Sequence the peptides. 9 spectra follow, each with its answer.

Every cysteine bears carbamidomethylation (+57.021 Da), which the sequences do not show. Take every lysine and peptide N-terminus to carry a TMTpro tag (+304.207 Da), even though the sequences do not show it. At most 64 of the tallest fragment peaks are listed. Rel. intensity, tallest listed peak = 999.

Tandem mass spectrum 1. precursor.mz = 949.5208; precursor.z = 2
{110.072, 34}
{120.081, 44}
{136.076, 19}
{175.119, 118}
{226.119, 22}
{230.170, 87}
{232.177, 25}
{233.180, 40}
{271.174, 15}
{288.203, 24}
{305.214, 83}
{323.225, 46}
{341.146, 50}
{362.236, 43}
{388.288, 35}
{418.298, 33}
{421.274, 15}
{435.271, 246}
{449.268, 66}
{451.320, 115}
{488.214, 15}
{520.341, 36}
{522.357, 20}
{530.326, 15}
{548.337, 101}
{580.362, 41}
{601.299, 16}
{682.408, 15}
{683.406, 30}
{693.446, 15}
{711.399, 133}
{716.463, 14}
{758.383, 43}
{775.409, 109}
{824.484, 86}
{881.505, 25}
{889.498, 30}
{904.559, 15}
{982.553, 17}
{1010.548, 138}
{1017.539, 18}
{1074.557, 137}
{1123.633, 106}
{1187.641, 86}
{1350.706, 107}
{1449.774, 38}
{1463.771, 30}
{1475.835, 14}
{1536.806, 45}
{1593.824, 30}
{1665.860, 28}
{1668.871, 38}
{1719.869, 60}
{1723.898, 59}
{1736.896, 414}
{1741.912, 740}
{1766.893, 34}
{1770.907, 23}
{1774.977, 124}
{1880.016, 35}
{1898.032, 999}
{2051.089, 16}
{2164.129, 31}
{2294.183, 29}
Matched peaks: y1 +R 175.12, y2 +L 288.20, y3 +F 435.27, y6 +PQD 775.41, y8 +EL 1017.54, y9 +G 1074.56, y10 +I 1187.64, y11 +Y 1350.71, y12 +V 1449.77, y13 +S 1536.81, b1 +G 362.24, b2 +S 449.27, b3 +V 548.34, b4 +Y 711.40, b5 +I 824.48, b6 +G 881.51, b7 +E 1010.55, b8 +L 1123.63, b11 +PQD 1463.77, y2-NH3 271.17, y6-NH3 758.38, b3-H2O 530.33, b12-NH3 1593.82, a2 421.27, a3 520.34, a4 683.41, a7 982.55, p 1898.03, internal PQD 341.15, internal PQDF 488.21, internal PQDFL 601.30, imm(F) 120.08, imm(Y) 136.08, tag ion 305.21
Best candidate: GSVYIGELPQDFLR [0.99]
Formula: C81[13C]7H137N19[15N]2O25 | Calculated mass: 1897.0270 Da | Error: +0.0 ppm | Share of listed intensity explained: 58% | Residues whose order the peaks leave open: P9-D11

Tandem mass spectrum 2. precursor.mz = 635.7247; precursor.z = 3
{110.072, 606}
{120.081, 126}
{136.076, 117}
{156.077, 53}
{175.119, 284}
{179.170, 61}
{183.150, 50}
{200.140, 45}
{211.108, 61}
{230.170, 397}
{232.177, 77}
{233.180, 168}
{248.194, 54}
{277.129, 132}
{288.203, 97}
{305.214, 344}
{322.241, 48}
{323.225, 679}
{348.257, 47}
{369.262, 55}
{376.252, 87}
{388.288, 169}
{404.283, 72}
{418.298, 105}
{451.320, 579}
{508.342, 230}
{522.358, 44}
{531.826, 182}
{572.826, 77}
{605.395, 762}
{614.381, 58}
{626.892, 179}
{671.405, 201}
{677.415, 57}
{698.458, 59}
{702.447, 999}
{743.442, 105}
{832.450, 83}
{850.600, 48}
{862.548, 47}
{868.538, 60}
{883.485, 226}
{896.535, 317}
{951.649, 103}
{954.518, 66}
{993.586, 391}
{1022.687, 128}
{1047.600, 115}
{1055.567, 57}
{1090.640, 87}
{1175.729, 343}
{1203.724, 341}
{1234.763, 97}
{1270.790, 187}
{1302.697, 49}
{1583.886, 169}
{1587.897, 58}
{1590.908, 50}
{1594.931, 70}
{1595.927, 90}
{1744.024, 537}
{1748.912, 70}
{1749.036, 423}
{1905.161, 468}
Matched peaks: y1 +K 451.32, y2 +Y 614.38, y3 +G 671.41, y5 +PD 883.49, y6 +A 954.52, y7 +T 1055.57, b1²⁺ +K 369.26, b2 +I 850.60, b3 +T 951.65, b4 +A 1022.69, b6 +PD 1234.76, p 1905.16, imm(Y) 136.08, tag ion 305.21
Best candidate: KITAPDGYK [0.90]
Formula: C69[13C]21H148N14[15N]6O23 | Calculated mass: 1904.1553 Da | Error: -1.6 ppm | Share of listed intensity explained: 21% | Residues whose order the peaks leave open: P5-D6

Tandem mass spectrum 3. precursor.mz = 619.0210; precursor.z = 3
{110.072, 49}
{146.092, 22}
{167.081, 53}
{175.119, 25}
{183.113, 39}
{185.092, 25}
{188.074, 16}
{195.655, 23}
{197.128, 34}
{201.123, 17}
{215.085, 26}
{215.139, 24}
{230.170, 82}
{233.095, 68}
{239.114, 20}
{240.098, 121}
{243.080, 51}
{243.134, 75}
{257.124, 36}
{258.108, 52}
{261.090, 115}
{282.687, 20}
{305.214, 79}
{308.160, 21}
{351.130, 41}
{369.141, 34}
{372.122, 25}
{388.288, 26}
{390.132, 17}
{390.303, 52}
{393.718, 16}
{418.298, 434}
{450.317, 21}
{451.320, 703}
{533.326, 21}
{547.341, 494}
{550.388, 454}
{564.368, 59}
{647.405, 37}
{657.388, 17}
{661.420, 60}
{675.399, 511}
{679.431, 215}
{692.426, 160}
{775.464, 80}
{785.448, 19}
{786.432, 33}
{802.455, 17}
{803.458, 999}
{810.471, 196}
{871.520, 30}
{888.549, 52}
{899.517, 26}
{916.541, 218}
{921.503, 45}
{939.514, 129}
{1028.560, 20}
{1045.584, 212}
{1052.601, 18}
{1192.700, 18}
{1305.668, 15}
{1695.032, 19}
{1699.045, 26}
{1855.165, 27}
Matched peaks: y1 +K 451.32, y2 +V 550.39, y3 +E 679.43, y4 +M 810.47, y5 +E 939.51, y6 +I 1052.60, b1 +I 418.30, b2 +E 547.34, b3 +Q 675.40, b4 +Q 803.46, b5 +I 916.54, b6 +E 1045.58, b8 +ME 1305.67, y3-H2O 661.42, y5-H2O 921.50, b3-H2O 657.39, b4-H2O 785.45, b4-NH3 786.43, b5-NH3 899.52, b6-NH3 1028.56, a1 390.30, a3 647.41, a4 775.46, a5 888.55, internal IE-CO 215.14, internal EM-CO 233.10, internal EQ-H2O 240.10, internal EM-H2O 243.08, internal IE 243.13, internal QQ 257.12, internal EQ 258.11, internal EM 261.09, internal EME-H2O 372.12, internal EME 390.13, tag ion 305.21
Best candidate: IEQQIEMEVK [0.99]
Formula: C69[13C]14H141N15[15N]4O25S | Calculated mass: 1854.0418 Da | Error: -0.3 ppm | Share of listed intensity explained: 85% | Residues whose order the peaks leave open: none

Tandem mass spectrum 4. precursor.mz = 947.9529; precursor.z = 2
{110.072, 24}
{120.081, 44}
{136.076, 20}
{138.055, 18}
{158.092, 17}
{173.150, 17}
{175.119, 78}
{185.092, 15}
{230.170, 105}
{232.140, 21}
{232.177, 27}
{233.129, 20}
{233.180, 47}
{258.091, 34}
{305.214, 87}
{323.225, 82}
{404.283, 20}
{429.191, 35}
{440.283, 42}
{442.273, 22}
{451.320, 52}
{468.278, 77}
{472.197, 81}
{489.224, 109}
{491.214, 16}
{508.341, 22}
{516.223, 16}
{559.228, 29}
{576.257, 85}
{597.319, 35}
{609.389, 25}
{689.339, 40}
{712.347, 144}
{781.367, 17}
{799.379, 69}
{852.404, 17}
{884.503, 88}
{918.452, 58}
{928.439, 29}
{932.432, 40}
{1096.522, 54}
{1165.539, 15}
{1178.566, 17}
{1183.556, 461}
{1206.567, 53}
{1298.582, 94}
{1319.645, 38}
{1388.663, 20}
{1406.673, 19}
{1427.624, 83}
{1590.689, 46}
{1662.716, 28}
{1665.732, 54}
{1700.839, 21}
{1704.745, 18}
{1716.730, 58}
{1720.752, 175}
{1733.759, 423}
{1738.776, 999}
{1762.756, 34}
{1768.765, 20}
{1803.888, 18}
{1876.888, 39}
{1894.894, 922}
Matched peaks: y1 +R 175.12, y2 +G 232.14, y4 +PC 489.22, y5 +S 576.26, y6 +L 689.34, y7 +Y 852.40, y9 +FP 1096.52, y10 +S 1183.56, y11 +D 1298.58, y12 +E 1427.62, b1 +Y 468.28, b2 +E 597.32, b3 +D 712.35, b4 +S 799.38, b7 +FPY 1206.57, b8 +L 1319.65, b9 +S 1406.67, y1-NH3 158.09, y4-NH3 472.20, y5-NH3 559.23, y8-NH3 932.43, y10-H2O 1165.54, b4-H2O 781.37, b5-H2O 928.44, b9-H2O 1388.66, a1 440.28, a7 1178.57, p 1894.89, imm(F) 120.08, imm(Y) 136.08, tag ion 305.21
Best candidate: YEDSFPYLSPCGR [0.99]
Formula: C79[13C]7H124N18[15N]2O26S | Calculated mass: 1893.8892 Da | Error: +1.1 ppm | Share of listed intensity explained: 52% | Residues whose order the peaks leave open: F5-P6, P10-C11

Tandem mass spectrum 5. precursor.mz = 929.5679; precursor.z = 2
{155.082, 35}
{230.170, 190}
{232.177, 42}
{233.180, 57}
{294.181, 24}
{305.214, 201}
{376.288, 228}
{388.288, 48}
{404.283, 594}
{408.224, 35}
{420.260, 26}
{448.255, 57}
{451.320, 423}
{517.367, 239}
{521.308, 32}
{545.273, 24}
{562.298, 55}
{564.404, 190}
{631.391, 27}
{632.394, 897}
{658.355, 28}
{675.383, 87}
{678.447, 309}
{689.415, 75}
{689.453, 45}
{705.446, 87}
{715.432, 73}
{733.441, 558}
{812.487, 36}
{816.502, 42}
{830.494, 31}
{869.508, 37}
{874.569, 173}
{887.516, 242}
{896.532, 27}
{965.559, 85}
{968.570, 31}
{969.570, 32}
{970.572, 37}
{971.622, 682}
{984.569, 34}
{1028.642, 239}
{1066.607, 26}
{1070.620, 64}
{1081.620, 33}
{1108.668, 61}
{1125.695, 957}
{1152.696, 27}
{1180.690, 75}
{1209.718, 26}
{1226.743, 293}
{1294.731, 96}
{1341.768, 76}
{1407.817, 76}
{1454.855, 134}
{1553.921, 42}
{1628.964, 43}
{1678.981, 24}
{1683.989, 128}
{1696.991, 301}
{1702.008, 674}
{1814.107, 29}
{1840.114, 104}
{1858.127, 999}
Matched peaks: y1 +K 451.32, y2 +L 564.40, y3 +N 678.45, y5 +PV 874.57, y6 +P 971.62, y7 +G 1028.64, y8 +P 1125.70, y9 +T 1226.74, y10 +D 1341.77, y11 +L 1454.86, b1 +V 404.28, b2 +L 517.37, b3 +D 632.39, b4 +T 733.44, b5 +P 830.49, b6 +G 887.52, b7 +P 984.57, b8 +P 1081.62, b9 +V 1180.69, b10 +N 1294.73, b11 +L 1407.82, y8-NH3 1108.67, y9-NH3 1209.72, b4-H2O 715.43, b5-H2O 812.49, b6-H2O 869.51, a1 376.29, a4 705.45, a9 1152.70, p 1858.13, internal PG 155.08, internal PPV 294.18, internal PPVN 408.22, internal PGPPV 448.26, internal PPVNL 521.31, internal PGPPVN 562.30, tag ion 305.21
Best candidate: VLDTPGPPVNLK [0.99]
Formula: C73[13C]14H146N16[15N]4O23 | Calculated mass: 1857.1221 Da | Error: -0.4 ppm | Share of listed intensity explained: 78% | Residues whose order the peaks leave open: none

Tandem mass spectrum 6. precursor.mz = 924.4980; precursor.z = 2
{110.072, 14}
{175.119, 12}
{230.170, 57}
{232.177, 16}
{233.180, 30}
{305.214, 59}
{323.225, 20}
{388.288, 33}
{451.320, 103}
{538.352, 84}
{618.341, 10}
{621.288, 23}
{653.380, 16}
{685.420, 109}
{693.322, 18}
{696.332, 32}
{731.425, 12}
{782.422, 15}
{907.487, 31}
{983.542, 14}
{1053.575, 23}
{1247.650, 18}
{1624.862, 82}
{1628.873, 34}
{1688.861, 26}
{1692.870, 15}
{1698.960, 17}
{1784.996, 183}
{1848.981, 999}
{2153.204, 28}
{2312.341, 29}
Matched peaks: y1 +K 451.32, y2 +S 538.35, y3 +D 653.38, y4 +E 782.42, y7 +ASL 1053.58, b3-CH4SO 618.34, b4-CH4SO 731.43, tag ion 305.21
Best candidate: M(ox)ETLASLEDSK [0.90]
Formula: C66[13C]14H136N14[15N]4O28S | Calculated mass: 1846.9843 Da | Error: -1.6 ppm | Share of listed intensity explained: 15% | Residues whose order the peaks leave open: M1-L4, A5-L7

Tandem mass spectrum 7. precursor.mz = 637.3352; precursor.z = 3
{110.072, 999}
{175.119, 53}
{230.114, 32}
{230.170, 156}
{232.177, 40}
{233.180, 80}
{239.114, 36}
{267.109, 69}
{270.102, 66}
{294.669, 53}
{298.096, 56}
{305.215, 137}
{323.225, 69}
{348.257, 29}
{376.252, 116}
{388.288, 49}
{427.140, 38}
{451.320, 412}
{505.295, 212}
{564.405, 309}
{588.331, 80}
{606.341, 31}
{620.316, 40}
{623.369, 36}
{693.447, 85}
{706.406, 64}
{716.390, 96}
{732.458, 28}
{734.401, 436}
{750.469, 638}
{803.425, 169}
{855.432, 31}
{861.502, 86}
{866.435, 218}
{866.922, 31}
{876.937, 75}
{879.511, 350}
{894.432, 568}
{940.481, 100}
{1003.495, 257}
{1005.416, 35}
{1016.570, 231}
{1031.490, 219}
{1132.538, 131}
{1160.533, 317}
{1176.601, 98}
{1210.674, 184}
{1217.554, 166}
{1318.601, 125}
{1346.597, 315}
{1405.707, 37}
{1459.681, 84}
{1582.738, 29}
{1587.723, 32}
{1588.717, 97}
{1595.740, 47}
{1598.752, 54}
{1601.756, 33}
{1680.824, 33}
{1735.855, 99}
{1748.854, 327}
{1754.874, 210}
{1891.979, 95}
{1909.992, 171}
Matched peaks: y1 +K 451.32, y2 +L 564.41, y3 +E 693.45, y4 +G 750.47, y5 +E 879.51, y6 +H 1016.57, y7 +C 1176.60, y9 +TQ 1405.71, b1 +A 376.25, b2 +E 505.30, b3 +T 606.34, b4 +Q 734.40, b5 +C 894.43, b6 +H 1031.49, b7 +E 1160.53, b8 +G 1217.55, b9 +E 1346.60, b10 +L 1459.68, y4-H2O 732.46, y5-H2O 861.50, b3-H2O 588.33, b4-H2O 716.39, a1 348.26, a4 706.41, a5 866.44, a6 1003.50, a7 1132.54, a9 1318.60, p 1909.99, internal TQ 230.11, internal HE-CO 239.11, internal HE 267.11, internal CH-CO 270.10, internal CH 298.10, internal CHE 427.14, imm(H) 110.07, tag ion 305.22
Best candidate: AETQCHEGELK [0.99]
Formula: C68[13C]14H134N18[15N]4O27S | Calculated mass: 1908.9861 Da | Error: -1.2 ppm | Share of listed intensity explained: 76% | Residues whose order the peaks leave open: none

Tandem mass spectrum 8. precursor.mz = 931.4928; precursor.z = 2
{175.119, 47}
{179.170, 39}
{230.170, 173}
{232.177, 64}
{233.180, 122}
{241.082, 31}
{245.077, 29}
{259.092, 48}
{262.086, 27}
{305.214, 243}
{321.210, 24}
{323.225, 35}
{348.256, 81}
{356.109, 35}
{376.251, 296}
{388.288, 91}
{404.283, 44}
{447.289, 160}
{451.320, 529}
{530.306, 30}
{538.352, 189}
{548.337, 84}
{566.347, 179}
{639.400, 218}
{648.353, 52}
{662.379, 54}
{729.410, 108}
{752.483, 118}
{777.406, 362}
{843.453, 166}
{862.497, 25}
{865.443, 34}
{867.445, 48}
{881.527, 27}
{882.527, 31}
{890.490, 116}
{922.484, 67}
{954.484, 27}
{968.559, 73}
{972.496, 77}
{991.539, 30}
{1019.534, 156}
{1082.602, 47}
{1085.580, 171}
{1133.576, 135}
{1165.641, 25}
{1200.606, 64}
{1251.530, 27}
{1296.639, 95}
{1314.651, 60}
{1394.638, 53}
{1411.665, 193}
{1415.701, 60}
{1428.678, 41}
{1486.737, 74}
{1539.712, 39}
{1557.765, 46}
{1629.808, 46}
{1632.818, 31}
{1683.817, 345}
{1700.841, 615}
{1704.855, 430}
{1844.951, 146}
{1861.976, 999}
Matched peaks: y1 +K 451.32, y2 +D 566.35, y3 +Y 729.41, y4 +N 843.45, y5 +E 972.50, y6 +L 1085.58, y7 +D 1200.61, y8 +N 1314.65, y9 +T 1415.70, y10 +A 1486.74, b1 +A 376.25, b2 +A 447.29, b3 +T 548.34, b4 +N 662.38, b5 +D 777.41, b6 +L 890.49, b7 +E 1019.53, b8 +N 1133.58, b9 +Y 1296.64, b10 +D 1411.67, y5-H2O 954.48, b10-NH3 1394.64, a1 348.26, a6 862.50, a7 991.54, p-H2O²⁺ 922.48, p 1861.98, tag ion 305.21
Best candidate: AATNDLENYDK [0.99]
Formula: C68[13C]14H130N16[15N]4O28 | Calculated mass: 1860.9715 Da | Error: -0.2 ppm | Share of listed intensity explained: 57% | Residues whose order the peaks leave open: none

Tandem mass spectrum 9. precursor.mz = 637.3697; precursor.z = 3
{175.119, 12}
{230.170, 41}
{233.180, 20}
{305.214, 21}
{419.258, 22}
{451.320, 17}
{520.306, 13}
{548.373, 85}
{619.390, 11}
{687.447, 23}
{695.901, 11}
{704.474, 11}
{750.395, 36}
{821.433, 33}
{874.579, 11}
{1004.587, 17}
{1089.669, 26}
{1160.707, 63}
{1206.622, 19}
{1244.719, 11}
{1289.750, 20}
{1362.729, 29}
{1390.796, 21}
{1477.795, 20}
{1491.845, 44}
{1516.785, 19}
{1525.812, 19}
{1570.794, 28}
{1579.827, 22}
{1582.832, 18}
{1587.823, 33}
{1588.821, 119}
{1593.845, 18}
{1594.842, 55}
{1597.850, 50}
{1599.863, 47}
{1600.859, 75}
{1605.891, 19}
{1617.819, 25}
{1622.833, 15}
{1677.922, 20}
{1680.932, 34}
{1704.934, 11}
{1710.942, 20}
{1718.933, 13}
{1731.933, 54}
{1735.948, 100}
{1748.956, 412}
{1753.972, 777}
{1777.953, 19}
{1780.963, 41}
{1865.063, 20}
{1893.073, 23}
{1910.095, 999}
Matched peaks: y1 +K 451.32, y2 +P 548.37, y3 +R 704.47, y5 +AV 874.58, y7 +SQ 1089.67, y8 +A 1160.71, y9 +E 1289.75, y10 +T 1390.80, y10²⁺ 695.90, y11 +T 1491.85, b1 +N 419.26, b2 +T 520.31, b4 +TE 750.40, b5 +A 821.43, b9 1206.62, b10 +R 1362.73, y3-NH3 687.45, p 1910.10, tag ion 305.21
Best candidate: NTTEASQAVRPK [0.90]
Formula: C69[13C]14H142N20[15N]4O26 | Calculated mass: 1909.0878 Da | Error: -0.3 ppm | Share of listed intensity explained: 40% | Residues whose order the peaks leave open: S6-Q7, A8-V9

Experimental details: The sample material stems from Python bivittatus. Enzyme: trypsin. Run on Q Exactive HF-X. Charge deconvolution was applied to those fragments whose charge was readable.